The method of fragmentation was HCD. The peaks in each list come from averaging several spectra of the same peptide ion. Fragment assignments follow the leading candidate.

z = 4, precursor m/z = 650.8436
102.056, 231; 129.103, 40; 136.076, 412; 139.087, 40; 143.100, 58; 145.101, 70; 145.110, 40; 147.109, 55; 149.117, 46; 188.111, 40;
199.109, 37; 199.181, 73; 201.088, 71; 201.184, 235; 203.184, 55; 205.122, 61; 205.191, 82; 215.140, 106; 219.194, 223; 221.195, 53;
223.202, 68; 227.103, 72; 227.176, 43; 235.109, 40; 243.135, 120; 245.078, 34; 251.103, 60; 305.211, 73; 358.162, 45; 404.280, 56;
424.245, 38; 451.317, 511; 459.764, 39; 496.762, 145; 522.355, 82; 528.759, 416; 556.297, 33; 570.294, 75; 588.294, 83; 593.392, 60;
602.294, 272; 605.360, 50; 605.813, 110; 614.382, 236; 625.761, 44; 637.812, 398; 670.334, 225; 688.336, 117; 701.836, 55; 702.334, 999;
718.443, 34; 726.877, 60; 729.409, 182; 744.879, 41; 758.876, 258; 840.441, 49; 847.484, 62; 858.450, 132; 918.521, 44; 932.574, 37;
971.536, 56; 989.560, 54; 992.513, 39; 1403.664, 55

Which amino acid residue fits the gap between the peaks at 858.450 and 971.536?
Here the gap is 113.086, a match for leucine or isoleucine (L/I) with its residue mass of 113.084.

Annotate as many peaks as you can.
451.317 → y1
614.382 → y2
729.409 → y3
858.450 → y4
971.536 → y5
528.759 → b6^2
602.294 → b7^2
637.812 → b8^2
1403.664 → b9
702.334 → b9^2
758.876 → b10^2
840.441 → y4-H2O
992.513 → b6-CH4SO
199.181 → internal LL-CO
201.088 → internal AE
215.140 → internal EL-CO
227.176 → internal LL
243.135 → internal EL
245.078 → internal ED
358.162 → internal LED
102.056 → imm E
136.076 → imm Y
305.211 → whole tag

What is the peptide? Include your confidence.
(+304.21)-RGFEM(+15.99)DFAELLLEDYK(+304.21)
Est. probability: 0.99